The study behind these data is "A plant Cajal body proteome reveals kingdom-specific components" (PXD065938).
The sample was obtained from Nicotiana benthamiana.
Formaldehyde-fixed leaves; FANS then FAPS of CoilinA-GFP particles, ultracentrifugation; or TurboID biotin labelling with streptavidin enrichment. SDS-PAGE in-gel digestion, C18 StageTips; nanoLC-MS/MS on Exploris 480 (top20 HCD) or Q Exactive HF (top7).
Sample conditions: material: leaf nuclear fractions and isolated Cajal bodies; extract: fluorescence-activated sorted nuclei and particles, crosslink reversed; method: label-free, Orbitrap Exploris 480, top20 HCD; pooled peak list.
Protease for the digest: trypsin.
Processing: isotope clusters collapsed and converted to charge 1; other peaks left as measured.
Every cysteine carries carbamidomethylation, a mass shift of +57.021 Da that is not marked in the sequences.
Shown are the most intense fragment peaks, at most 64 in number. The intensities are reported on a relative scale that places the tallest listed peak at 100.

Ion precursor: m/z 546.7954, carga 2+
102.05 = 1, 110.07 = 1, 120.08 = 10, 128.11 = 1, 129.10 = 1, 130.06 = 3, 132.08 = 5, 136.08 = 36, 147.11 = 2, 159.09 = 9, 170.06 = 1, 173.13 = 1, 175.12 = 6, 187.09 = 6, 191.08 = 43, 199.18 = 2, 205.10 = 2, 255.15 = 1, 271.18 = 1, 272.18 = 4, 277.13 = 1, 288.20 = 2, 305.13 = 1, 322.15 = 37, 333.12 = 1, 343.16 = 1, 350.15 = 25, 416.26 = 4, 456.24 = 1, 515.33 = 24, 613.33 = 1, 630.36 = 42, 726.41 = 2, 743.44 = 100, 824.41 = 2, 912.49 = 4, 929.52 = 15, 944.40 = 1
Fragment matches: imm Y (136.08), imm W (159.09), y1 (175.12), y2-NH3 (271.18), y2 (288.20), a2 (322.15), int(DVQ) (343.16), b2 (350.15), y3 (416.26), int(IDVQ) (456.24), y4 (515.33), y5-NH3 (613.33), y5 (630.36), y6-NH3 (726.41), y6 (743.44), y7-NH3 (912.49), y7 (929.52)
Best match: YWIDVQLR - high, 99%
PTMs: none
Calculated monoisotopic mass: 1091.5764 Da
Intensity explained: 77%
Bonds covered: 7 of 7
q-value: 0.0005
Measured neutral mass: 1091.576 Da
Residues the ladder does not order: none